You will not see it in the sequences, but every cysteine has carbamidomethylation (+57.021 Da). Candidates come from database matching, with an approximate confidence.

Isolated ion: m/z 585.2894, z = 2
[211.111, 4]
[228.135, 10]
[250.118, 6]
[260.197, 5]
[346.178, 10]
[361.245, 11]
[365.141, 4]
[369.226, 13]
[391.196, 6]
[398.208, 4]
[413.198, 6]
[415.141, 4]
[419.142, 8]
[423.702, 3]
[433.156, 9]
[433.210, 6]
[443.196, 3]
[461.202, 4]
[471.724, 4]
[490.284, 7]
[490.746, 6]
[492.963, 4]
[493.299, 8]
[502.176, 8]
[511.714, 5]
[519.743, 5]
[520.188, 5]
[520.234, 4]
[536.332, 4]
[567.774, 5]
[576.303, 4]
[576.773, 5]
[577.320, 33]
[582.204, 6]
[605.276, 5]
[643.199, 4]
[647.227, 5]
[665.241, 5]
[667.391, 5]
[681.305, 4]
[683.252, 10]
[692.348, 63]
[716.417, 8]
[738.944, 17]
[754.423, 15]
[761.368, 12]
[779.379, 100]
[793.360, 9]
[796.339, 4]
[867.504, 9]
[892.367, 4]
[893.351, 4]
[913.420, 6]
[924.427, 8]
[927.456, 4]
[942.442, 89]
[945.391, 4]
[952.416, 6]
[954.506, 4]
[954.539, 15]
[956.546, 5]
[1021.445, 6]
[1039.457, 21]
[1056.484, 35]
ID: LNYSDSETIK
Est. probability: 0.99
Modified residues: none
Chemical formula: C50H80N12O20
Calculated mass: 1168.5612 Da
Precursor error: +2.6 ppm
Matched intensity: 63%
Peak labels:
779.379 y7
942.442 y8
692.348 y6
1056.484 y9
577.320 y5
1039.457 y9-NH3
761.368 y7-H2O
361.245 y3
228.135 b2
433.156 int(DSET)
419.142 int(SDSE)
924.427 y8-H2O
490.284 y4
391.196 b3
519.743 y9-H2O^2
576.773 p-NH3^2
260.197 y2
461.202 b4-NH3
893.351 b8-NH3
471.724 y8^2
211.111 b2-NH3
520.234 y9-NH3^2
892.367 b8-H2O

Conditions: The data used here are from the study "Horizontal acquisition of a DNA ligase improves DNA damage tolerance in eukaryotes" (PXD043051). Source species: Adineta vaga. Sample conditions: material: whole animal soluble protein extract. Proteins were digested with trypsin. Spectrometer: timsTOF Pro.